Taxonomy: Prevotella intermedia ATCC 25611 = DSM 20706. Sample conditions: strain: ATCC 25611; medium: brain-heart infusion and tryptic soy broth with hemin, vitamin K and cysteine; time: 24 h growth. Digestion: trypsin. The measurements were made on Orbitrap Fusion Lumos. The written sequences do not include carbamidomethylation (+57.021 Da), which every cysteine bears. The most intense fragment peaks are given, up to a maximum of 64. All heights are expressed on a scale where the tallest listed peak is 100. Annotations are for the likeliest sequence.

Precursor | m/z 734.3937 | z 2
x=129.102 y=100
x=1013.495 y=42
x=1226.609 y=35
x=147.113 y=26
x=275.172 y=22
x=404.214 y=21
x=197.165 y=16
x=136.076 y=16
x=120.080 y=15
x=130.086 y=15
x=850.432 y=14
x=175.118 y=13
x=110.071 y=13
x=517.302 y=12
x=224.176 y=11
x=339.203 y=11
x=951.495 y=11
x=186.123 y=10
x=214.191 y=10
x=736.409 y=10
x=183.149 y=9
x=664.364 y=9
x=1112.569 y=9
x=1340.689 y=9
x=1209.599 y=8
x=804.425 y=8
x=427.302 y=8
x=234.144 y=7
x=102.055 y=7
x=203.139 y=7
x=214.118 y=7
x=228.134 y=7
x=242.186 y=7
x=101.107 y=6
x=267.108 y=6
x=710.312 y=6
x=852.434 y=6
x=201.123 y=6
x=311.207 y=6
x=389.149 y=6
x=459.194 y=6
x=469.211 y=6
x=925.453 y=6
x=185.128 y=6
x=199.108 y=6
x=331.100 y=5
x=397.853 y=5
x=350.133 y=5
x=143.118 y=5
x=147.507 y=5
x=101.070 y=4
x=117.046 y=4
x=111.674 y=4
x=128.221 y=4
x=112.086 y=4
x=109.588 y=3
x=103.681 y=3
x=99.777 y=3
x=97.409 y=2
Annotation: y1 +K at 147.11 | y3 +GA at 275.17 | y4 +E at 404.21 | y5 +I at 517.30 | y6 +F at 664.36 | y8 +DA at 850.43 | y9 +Y at 1013.50 | y10 +V at 1112.57 | y11 +N at 1226.61 | b2 +KI at 242.19 | b7 at 804.43 | b8 +F at 951.50 | y1-H2O at 129.10 | y1-NH3 at 130.09 | y2-NH3 at 201.12 | b2-H2O at 224.18 | b3-NH3 at 339.20 | a1 at 101.11 | a2 at 214.19 | internal-NV-CO at 186.12 | internal-NV at 214.12 | internal-IN at 228.13 | internal-YDA at 350.13 | imm(E) at 102.06 | imm(F) at 120.08 | imm(Y) at 136.08
Peptide candidates:
* KINVYDAFIEGAK | 99%
Modified residues: none | Chemical formula: C68H106N16O20 | Mass error: -2.8 ppm | Explained intensity: 68% | Cleavages seen: 9 of 12